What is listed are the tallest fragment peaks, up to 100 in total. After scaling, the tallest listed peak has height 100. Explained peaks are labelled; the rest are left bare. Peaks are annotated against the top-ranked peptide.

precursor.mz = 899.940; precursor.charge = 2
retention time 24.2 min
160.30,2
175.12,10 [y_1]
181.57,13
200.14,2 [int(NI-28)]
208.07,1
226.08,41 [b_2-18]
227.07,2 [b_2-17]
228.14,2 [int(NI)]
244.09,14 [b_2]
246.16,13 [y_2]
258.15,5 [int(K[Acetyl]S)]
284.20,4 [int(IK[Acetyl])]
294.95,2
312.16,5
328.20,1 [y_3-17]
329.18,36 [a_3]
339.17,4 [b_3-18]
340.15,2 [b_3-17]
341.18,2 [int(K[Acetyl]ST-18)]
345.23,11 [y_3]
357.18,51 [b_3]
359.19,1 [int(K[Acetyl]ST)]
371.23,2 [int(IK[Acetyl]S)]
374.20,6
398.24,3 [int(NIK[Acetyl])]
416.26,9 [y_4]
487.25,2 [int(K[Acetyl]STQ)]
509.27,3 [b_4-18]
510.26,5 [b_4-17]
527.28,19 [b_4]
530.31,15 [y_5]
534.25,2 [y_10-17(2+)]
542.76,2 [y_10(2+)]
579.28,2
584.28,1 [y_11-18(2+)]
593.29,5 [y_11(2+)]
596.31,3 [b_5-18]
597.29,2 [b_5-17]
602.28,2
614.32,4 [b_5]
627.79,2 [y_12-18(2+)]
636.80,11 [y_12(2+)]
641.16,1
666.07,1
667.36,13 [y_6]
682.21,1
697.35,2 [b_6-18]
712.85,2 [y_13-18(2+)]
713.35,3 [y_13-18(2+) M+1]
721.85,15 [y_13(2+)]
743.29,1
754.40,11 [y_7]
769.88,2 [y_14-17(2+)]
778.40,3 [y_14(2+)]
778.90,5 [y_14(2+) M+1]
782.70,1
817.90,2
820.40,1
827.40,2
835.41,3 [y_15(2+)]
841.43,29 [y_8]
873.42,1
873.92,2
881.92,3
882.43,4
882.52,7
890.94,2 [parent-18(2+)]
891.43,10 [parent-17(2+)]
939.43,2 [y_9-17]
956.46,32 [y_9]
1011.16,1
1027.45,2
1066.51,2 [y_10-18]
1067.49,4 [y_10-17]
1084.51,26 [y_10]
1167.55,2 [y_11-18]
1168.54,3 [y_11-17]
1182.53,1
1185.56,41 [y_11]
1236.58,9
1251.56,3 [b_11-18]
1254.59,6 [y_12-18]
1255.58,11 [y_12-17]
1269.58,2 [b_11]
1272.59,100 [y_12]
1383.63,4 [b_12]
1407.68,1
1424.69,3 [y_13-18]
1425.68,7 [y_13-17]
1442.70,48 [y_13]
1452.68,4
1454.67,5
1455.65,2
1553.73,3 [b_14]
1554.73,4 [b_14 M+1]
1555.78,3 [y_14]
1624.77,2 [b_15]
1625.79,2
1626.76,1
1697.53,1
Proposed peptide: [Acetyl]-SNIK[Acetyl]STQDSSHNAVAR
How sure: secure, 99%
Monoisotopic mass: 1797.8606 Da; Bond coverage: 15 of 15; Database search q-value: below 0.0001; Source protein: Protein SNQ2 (SNQ2, P32568); Residues: 2-17; Organism: Saccharomyces cerevisiae

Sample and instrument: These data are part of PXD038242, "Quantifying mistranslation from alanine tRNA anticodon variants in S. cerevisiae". The sample was obtained from Saccharomyces cerevisiae. Conditions of this sample: material: cells; medium: medium lacking leucine and uracil. The enzyme used for digestion was trypsin. Fragmentation was carried out by HCD, with Orbitrap Eclipse as the instrument.